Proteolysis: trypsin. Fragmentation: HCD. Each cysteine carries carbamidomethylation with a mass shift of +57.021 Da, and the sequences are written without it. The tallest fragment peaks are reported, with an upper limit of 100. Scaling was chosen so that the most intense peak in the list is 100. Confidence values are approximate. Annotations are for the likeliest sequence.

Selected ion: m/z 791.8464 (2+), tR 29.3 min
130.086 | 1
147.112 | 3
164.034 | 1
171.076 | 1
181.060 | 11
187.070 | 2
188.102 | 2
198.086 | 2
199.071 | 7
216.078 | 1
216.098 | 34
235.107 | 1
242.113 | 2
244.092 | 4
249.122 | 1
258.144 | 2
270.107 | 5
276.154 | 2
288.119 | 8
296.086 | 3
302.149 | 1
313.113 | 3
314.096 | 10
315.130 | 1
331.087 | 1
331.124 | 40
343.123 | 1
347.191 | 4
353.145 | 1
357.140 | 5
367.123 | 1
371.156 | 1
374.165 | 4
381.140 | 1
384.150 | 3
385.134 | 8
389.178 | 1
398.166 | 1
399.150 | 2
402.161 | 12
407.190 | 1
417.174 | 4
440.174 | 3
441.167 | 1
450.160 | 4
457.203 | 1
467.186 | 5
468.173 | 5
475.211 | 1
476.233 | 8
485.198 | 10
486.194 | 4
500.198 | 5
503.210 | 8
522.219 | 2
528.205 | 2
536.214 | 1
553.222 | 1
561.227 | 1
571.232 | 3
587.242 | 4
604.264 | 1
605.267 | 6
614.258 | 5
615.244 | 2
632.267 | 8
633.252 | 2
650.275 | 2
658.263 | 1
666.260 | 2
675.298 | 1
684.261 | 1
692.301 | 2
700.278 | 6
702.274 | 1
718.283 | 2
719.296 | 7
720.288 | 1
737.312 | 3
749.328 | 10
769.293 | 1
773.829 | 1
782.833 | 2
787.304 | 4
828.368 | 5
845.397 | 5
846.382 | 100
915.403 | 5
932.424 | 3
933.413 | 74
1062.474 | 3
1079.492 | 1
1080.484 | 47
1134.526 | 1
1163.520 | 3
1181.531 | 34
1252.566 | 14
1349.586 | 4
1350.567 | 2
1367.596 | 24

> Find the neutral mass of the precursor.
1581.678 Da, obtained as 2 × (m/z − 1.00728).

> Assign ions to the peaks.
[(130.09, "y1-17"), (147.11, "y1"), (187.07, "internal DA"), (188.10, "a2"), (198.09, "b2-18"), (199.07, "b2-17"), (216.10, "b2"), (235.11, "internal FS"), (242.11, "internal SPG"), (244.09, "internal QD"), (249.12, "internal TF"), (258.14, "y2-18"), (270.11, "internal DAT-18"), (276.15, "y2"), (288.12, "internal DAT"), (313.11, "b3-18"), (314.10, "b3-17"), (315.13, "internal QDA"), (331.12, "b3"), (347.19, "y3"), (371.16, "internal PGSE"), (374.17, "a4"), (384.15, "b4-18"), (385.13, "b4-17"), (389.18, "internal FSPG"), (402.16, "b4"), (407.19, "internal ATFS"), (475.21, "a5"), (476.23, "y4"), (485.20, "b5-18"), (500.20, "internal PGSEQ(+0.98)"), (503.21, "b5"), (571.23, "internal PGSEQ(+0.98)A"), (605.27, "y5"), (632.27, "b6-18"), (633.25, "b6-17"), (650.28, "b6"), (675.30, "y13-18^2+"), (692.30, "y6"), (719.30, "b7-18"), (720.29, "b7-17"), (737.31, "b7"), (749.33, "y7"), (782.83, "parent-18^2+"), (828.37, "y8-18"), (846.38, "y8"), (915.40, "y9-18"), (933.41, "y9"), (1062.47, "y10-18"), (1080.48, "y10"), (1163.52, "y11-18"), (1181.53, "y11"), (1252.57, "y12"), (1349.59, "y13-18"), (1350.57, "y13-17"), (1367.60, "y13")]

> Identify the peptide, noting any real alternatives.
SQDATFSPGSEQ(+0.98)AEK
Match probability: 99%
Other contenders: none close

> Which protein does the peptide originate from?
Zinc finger C3HC-type protein 1 (ZC3HC1, Q86WB0), residues 329 to 343.

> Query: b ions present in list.
b2, b3, b4, b5, b6 and b7.

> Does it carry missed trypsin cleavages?
No, none.

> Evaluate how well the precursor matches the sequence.
The m/z calculates to 791.8470, so the error is -0.8 ppm.